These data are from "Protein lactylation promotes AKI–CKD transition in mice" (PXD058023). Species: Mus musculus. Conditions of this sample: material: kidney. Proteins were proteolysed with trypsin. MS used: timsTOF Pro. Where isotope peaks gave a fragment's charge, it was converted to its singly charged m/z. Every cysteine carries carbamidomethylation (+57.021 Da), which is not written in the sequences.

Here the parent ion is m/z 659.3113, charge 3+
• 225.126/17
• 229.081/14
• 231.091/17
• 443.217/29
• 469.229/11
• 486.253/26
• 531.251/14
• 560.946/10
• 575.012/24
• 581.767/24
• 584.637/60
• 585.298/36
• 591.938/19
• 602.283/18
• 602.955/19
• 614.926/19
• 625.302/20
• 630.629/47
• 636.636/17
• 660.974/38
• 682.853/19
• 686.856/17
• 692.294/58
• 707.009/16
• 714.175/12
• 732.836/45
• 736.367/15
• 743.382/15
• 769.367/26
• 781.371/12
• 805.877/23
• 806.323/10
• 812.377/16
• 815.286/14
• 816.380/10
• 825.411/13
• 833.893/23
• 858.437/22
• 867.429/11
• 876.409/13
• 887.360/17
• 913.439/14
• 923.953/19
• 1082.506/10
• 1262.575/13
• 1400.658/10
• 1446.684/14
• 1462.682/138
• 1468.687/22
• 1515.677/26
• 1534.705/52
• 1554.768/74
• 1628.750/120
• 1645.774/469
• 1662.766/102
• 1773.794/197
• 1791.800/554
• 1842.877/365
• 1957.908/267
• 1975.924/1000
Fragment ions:
* 443.217 = b4
* 692.294 = y5
* 805.877 = b15-H2O++
* 806.323 = y6
* 913.439 = b16-NH3++
* 1462.682 = y12
* 1515.677 = y13-H2O
* 1628.750 = b15
* 1662.766 = y14
* 1773.794 = y15-H2O
* 1791.800 = y15
* 1842.877 = b16
* 1975.924 = precursor
Proposed peptide: AIEEAPSVHHVNPSCK[hydroxyisobutyryl]D, strong
Modifications: hydroxyisobutyrylation on K16
Explained intensity: 61%
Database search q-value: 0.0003
Protein match: Prostaglandin E synthase 2 (Ptges2, Q8BWM0)
Position in protein: 368-384
Species: Mus musculus